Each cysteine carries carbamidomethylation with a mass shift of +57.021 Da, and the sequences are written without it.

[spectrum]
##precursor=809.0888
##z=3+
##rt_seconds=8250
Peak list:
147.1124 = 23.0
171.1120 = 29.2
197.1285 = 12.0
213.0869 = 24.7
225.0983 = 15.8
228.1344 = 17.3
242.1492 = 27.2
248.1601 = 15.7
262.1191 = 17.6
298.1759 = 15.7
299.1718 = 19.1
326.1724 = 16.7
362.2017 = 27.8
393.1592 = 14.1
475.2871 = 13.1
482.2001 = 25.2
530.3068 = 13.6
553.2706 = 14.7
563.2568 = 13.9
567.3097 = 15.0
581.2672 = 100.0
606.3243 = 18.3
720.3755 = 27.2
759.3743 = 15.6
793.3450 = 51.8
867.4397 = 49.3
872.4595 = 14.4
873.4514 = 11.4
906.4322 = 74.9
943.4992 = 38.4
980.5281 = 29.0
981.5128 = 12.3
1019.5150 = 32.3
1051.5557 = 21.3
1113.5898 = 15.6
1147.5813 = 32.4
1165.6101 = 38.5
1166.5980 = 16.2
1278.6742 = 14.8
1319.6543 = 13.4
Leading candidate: HSEQVPDILQLNAIFNMLNTK, 99%
Mods: none; Chemical formula: C107H173N29O33S; Monoisotopic mass: 2424.2471 Da; Matched intensity: 80%; Backbone bonds with an ion: 17 of 20; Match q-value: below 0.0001; Order not fixed by the main ion series: H1-S2, E3-Q4, P6-D7
Ion assignments: 147.1124 [y(1)], 248.1601 [y(2)], 362.2017 [y(3)], 475.2871 [y(4)], 606.3243 [y(5)], 720.3755 [y(6)], 867.4397 [y(7)], 980.5281 [y(8)], 1051.5557 [y(9)], 1165.6101 [y(10)], 1278.6742 [y(11)], 225.0983 [b(2)], 482.2001 [b(4)], 581.2672 [b(5)], 793.3450 [b(7)], 906.4322 [b(8)], 1019.5150 [b(9)], 1147.5813 [b(10)], 563.2568 [b(5)-H2O], 553.2706 [a(5)], 197.1285 [internal VP], 213.0869 [internal PD], 228.1344 [internal QV], 242.1492 [internal LQ], 262.1191 [internal FN], 299.1718 [internal LNA], 326.1724 [internal PDI], 393.1592 [internal FNM], 567.3097 [internal PDILQ]

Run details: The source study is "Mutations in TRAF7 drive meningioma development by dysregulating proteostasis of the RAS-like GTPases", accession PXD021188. Taxon: Homo sapiens. Digest: trypsin. Which instrument? Q Exactive HF.